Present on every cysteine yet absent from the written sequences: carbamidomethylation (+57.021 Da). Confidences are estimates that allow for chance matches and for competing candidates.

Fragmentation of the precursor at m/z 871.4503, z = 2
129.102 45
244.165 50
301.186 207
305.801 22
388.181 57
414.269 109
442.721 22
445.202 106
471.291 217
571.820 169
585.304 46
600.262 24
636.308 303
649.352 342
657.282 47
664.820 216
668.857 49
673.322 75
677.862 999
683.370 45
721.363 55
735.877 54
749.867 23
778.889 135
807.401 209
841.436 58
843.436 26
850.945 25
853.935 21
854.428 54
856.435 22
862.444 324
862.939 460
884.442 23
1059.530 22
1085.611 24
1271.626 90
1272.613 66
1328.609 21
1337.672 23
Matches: unidentified
Measured neutral mass: 1740.886 Da

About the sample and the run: organism=Homo sapiens. Sample details: material: HDL from plasma; clinical group: hemodialysis, non-diabetic. Proteolysis was carried out with trypsin. Data acquired on Q Exactive.